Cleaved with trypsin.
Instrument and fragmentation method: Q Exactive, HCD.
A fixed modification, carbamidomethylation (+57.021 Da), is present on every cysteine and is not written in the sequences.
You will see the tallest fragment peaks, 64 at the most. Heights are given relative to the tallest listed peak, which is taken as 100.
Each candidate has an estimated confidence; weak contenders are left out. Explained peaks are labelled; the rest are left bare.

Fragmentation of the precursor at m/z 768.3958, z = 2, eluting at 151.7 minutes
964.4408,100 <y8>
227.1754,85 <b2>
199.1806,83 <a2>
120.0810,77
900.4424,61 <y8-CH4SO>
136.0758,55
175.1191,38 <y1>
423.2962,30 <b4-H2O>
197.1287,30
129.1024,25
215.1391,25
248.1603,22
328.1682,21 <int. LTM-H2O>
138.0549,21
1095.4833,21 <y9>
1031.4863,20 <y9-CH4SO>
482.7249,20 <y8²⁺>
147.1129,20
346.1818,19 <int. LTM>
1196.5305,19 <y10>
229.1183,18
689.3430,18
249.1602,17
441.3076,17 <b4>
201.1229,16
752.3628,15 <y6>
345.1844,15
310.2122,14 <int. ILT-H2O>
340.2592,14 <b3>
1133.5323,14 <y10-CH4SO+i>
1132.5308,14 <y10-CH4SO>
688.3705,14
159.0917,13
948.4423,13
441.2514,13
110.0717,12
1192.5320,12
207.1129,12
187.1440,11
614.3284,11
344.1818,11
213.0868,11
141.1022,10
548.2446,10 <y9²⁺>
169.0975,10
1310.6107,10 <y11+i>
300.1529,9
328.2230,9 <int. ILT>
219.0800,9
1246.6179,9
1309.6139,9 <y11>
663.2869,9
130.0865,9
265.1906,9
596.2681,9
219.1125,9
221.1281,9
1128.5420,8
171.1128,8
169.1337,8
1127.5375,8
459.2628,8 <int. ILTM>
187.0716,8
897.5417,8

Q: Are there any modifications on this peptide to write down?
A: Yes, as follows: oxidation on M9.

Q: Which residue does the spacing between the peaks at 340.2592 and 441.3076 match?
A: gap=101.0484; residue=threonine (T); residue mass=101.0477

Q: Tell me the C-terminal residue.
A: Arginine, i.e. R.

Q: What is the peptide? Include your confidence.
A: LILTMPDTM(+15.99)SLER (0.99)